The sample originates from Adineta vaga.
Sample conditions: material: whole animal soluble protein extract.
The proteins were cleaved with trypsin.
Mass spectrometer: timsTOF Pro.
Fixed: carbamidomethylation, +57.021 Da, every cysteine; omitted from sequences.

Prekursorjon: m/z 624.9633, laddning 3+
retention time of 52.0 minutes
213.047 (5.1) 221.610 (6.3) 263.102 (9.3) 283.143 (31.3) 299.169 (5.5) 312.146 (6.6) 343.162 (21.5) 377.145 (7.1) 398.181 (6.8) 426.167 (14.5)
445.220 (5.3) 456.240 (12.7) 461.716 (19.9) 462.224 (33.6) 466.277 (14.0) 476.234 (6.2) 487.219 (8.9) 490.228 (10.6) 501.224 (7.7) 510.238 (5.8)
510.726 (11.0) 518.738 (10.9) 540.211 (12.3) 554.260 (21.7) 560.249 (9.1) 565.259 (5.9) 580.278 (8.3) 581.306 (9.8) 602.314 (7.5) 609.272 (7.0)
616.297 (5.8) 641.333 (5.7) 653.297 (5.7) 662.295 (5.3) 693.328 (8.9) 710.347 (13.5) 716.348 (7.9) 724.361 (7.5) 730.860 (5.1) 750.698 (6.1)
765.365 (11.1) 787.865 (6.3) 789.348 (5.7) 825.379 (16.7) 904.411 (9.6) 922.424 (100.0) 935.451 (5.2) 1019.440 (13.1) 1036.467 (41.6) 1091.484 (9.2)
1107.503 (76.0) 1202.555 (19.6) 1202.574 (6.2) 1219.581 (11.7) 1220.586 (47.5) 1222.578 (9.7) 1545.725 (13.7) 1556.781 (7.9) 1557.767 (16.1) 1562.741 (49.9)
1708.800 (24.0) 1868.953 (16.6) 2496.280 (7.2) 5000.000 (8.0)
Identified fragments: y3 (466.28), y4 (581.31), y5 (710.35), y6 (825.38), y7 (922.42), y7(2+) (461.72), y8 (1036.47), y8(2+) (518.74), y9 (1107.50), y9(2+) (554.26), y10 (1220.59), y12(2+) (724.36), y13 (1562.74), b3 (426.17), b4 (540.21), b5 (653.30), y7-18 (904.41), y8-17 (1019.44), y10-18 (1202.57), y13-17 (1545.73), a2 (283.14), int FD (263.10), int IAN (299.17), int DNI (343.16), int FDN (377.15), int FDNI (490.23)
Best hit: YFDNIIANPDEDKYR
Posterior probability: 99%
Molecular formula: C84H121N21O28
Theoretical neutral mass: 1871.8690 Da
Precursor mass error: -0.5 ppm
Share of listed intensity explained: 62%
Bond coverage: 11 of 14
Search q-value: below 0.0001
Source protein: PUB domain-containing protein (XAT740_LOCUS64255, A0A816HSQ7)
Observed mass: 1871.868 Da